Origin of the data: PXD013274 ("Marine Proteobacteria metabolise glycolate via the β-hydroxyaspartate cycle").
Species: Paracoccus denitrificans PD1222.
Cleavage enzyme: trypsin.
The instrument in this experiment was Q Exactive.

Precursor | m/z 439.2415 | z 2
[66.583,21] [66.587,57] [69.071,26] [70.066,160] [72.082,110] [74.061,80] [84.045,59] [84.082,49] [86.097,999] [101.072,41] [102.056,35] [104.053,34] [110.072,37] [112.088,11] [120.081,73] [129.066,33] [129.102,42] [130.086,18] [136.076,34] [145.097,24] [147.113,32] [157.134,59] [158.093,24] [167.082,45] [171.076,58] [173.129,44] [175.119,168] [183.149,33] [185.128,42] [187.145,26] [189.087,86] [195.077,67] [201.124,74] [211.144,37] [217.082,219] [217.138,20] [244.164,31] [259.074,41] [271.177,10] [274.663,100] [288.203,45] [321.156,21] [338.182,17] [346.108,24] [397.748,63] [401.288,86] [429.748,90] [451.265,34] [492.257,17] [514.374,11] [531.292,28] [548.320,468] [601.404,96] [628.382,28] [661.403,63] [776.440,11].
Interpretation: TDIPLYR
Probability: 0.99
Alternatives: none
PTMs: none; Elemental formula: C40H64N10O12; Calculated mass: 876.4705 Da; Share of listed intensity explained: 61%; Backbone bonds with an ion: 5 of 6; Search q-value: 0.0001; Measured neutral mass: 876.468 Da; Order not shown by the fragments: T1-D2
Marked peaks:
- imm L/I, 86.10
- y4, 548.32
- b2, 217.08
- y1, 175.12
- imm P, 70.07
- y4²⁺, 274.66
- a2, 189.09
- a1, 74.06
- y5, 661.40
- internal IP, 211.14
- imm Y, 136.08
- y3, 451.27
- internal IP-CO, 183.15
- y4-NH3, 531.29
- y1-NH3, 158.09
- y2-NH3, 321.16
- y2, 338.18
- imm R-NH3, 112.09